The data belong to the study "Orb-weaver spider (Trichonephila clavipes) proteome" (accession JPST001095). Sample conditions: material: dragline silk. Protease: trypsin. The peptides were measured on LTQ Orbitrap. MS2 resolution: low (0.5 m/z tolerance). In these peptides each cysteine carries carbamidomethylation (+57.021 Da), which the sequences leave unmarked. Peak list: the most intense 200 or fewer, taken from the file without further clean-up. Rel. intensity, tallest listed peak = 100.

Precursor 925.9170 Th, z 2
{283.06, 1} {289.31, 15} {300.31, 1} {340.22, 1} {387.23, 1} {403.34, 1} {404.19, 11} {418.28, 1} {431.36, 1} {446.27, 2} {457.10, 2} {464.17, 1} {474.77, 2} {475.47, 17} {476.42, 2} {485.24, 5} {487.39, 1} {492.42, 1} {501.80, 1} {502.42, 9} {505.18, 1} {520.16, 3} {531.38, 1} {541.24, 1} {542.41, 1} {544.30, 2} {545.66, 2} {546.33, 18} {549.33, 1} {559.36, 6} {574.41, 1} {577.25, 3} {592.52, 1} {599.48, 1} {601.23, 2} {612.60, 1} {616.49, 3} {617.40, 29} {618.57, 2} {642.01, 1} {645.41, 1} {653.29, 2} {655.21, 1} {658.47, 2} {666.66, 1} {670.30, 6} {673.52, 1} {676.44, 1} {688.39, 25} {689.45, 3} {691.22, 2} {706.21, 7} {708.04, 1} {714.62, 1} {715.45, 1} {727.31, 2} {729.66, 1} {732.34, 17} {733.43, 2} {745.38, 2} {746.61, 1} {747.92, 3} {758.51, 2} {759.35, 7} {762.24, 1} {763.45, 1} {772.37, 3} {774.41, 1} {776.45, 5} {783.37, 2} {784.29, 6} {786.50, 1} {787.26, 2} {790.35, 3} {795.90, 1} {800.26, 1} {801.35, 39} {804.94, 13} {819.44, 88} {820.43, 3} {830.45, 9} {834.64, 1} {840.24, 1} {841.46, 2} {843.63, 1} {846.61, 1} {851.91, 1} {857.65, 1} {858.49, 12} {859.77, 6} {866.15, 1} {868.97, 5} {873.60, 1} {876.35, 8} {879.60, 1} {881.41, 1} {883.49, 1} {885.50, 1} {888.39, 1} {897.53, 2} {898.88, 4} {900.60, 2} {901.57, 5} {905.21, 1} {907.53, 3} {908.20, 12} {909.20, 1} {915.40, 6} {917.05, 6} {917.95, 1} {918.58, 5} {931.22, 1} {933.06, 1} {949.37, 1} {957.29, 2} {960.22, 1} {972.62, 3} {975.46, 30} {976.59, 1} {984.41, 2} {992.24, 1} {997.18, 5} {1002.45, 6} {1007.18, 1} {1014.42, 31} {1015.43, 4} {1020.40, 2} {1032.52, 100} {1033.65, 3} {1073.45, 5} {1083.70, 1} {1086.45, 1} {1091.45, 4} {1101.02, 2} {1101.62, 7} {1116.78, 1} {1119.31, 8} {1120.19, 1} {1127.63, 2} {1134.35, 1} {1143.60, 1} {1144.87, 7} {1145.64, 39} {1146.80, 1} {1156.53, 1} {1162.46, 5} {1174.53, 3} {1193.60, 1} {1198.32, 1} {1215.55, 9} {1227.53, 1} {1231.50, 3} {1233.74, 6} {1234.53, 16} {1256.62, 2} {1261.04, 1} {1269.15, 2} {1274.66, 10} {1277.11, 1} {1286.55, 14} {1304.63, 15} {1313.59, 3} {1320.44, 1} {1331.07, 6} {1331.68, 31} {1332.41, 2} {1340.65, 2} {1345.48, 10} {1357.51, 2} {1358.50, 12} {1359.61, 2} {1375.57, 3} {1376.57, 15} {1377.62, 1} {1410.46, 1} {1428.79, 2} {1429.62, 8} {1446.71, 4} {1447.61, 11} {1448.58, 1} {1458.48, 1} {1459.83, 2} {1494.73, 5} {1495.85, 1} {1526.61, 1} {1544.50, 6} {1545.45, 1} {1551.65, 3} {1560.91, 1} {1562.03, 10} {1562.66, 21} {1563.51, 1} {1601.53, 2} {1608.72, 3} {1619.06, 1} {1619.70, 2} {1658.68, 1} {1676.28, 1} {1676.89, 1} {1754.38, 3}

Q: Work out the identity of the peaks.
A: 289.31 (y3), 404.19 (y4), 546.33 (y6), 617.40 (y7), 688.39 (y8), 759.35 (y9), 830.45 (y10), 901.57 (y11), 1274.66 (y16), 577.25 (b6), 1234.53 (b15), 1376.57 (b17), 1447.61 (b18), 1562.66 (b19), 1619.70 (b20), 670.30 (y8-H2O), 1256.62 (y16-H2O), 446.27 (b5-H2O), 559.36 (b6-H2O), 1145.64 (b14-H2O), 1358.50 (b17-H2O), 1429.62 (b18-H2O), 917.05 (precursor-H2O 2+), 618.57 (y7 iso1), 689.45 (y8 iso1), 1146.80 (b14-H2O iso1), 1359.61 (b17-H2O iso1), 1377.62 (b17 iso1), 1448.58 (b18 iso1), 1563.51 (b19 iso1)

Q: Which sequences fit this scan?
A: EGYGGLGGGSDAAAAAAADGGR (0.95)

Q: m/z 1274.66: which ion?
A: The signal at m/z 1274.66 corresponds to y16, namely the last 16 residues (GGGSDAAAAAAADGGR), charge 1+.